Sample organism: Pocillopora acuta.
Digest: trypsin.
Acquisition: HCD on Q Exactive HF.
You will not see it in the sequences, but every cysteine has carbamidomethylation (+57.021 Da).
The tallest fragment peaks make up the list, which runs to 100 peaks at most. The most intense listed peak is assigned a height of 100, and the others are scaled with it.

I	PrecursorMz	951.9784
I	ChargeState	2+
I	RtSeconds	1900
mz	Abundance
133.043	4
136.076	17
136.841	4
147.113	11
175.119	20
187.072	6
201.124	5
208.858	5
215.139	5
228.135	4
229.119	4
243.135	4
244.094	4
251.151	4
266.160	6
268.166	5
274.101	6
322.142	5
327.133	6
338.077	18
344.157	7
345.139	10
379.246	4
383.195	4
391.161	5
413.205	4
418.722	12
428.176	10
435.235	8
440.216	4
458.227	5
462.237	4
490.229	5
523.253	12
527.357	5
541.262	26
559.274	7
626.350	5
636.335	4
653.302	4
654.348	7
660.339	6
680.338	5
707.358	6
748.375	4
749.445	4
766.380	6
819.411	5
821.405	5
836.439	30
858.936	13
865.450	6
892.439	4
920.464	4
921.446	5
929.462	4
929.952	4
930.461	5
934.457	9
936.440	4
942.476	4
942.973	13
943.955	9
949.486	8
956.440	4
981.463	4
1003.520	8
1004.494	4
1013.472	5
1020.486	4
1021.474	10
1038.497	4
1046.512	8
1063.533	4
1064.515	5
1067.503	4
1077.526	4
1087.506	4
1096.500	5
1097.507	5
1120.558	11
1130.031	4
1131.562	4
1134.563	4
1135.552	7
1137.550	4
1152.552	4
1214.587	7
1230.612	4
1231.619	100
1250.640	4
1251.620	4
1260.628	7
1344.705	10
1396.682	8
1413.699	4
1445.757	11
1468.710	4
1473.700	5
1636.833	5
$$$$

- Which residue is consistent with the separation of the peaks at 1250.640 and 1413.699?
  The gap amounts to 163.059; the matching residue is tyrosine (Y) at residue mass 163.063.

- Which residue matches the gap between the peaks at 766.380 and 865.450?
  The gap comes to 99.070. The residue that fits is valine (V), residue mass 99.068.

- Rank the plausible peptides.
  GEFGVYLVSDGTSRPYR [90%]

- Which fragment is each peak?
  y1 +R (175.119), y3 +PY (435.235), y7 (836.439), y9 +SD (1038.497), y10 +V (1137.550), y11 +L (1250.640), y12 +Y (1413.699), y12++ (707.358), y15++ +FGV (858.936), b2 +GE (187.072), b4 +FG (391.161), b5 +V (490.229), b6 +Y (653.302), b7 +L (766.380), b8 +V (865.450), b10 +SD (1067.503), b14 (1468.710), y7-NH3 (819.411), y9-H2O (1020.486), y9-NH3 (1021.474), y12-NH3 (1396.682), b7-H2O (748.375), b9-H2O (934.457), a5 (462.237), prec-H2O++ (942.973), DGT internal (274.101), Y immonium (136.076)

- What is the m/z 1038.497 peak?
  At m/z 1038.497: y9, corresponding to the last 9 residues (SDGTSRPYR), charge 1+.

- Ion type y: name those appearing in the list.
  y1, y3, y7, y9, y10, y11, y12 and y15.